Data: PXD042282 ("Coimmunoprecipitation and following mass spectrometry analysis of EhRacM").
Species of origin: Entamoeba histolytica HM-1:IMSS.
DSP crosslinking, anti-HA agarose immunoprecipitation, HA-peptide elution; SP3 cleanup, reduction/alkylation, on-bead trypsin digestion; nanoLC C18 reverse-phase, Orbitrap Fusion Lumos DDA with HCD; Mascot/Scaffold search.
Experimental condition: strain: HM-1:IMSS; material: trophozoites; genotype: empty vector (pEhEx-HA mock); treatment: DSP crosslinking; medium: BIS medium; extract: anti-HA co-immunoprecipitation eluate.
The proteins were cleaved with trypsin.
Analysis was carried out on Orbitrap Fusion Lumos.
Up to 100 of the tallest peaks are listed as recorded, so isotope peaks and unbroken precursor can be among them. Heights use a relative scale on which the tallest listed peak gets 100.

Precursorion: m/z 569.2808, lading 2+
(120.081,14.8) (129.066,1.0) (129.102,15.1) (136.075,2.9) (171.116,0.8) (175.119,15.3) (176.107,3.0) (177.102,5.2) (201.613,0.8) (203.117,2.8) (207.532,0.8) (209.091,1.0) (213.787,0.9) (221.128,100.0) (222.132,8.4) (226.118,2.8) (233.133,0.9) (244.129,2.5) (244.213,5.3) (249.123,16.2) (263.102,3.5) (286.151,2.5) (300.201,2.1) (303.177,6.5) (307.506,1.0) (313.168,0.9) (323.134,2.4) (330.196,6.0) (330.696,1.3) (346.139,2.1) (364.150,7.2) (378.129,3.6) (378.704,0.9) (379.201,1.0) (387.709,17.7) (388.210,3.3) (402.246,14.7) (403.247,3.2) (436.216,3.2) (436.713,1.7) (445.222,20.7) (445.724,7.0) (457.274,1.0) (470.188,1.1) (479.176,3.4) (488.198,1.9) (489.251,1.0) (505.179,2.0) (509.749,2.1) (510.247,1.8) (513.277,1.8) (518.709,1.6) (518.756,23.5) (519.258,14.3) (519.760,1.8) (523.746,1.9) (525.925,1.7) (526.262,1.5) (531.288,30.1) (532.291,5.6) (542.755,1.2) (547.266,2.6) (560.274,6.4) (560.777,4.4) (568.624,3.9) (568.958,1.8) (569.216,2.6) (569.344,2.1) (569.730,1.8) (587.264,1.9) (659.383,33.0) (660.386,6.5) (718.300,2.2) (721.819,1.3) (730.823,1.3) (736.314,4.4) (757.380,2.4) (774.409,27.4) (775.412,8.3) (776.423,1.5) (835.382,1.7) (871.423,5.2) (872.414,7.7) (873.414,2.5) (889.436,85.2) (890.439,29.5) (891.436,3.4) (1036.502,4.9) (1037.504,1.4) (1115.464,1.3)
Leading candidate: TFDDKEVQR, probability 99%
PTMs: none | Molecular formula: C48H76N14O18 | Error: +0.7 ppm | Intensity explained: 87% | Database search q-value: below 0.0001 | Protein match: Endoplasmic reticulum chaperone BIP (EHI_199590, C4M770) | Position in protein: 102-110 | Protein's organism: Entamoeba histolytica | Residues the ladder does not order: none
Interpreted peaks: 221.128: a2, 889.436: y7, 659.383: y5, 531.288: y4, 890.439: y7 isotope, 774.409: y6, 518.756: y8++, 445.222: y7++, 387.709: y6++, 249.123: b2, 175.119: y1, 120.081: immonium F, 402.246: y3, 519.258: y8++ isotope, 222.132: a2 isotope, 775.412: y6 isotope, 872.414: y7-NH3, 364.150: b3, 445.724: y7++ isotope, 303.177: y2, 660.386: y5 isotope, 560.274: p-H2O++, 330.196: y5++, 532.291: y4 isotope, 871.423: y7-H2O, 1036.502: y8, 736.314: b6, 560.777: p-H2O++ isotope, 378.129: internal FDD, 263.102: internal FD, 479.176: b4, 891.436: y7 2nd isotope, 388.210: y6++ isotope, 403.247: y3 isotope, 436.216: y7-H2O++, 244.129: internal DK, 873.414: y7-NH3 isotope, 286.151: y2-NH3, 757.380: y6-NH3, 718.300: b6-H2O, 509.749: y8-H2O++, 346.139: b3-H2O, 488.198: internal DDKE, 519.760: y8++ 2nd isotope, 513.277: y4-H2O, 510.247: y8-H2O++ isotope, 436.713: y7-H2O++ isotope, 835.382: b7, 1037.504: y8 isotope, 330.696: y5++ isotope, 378.704: y6-H2O++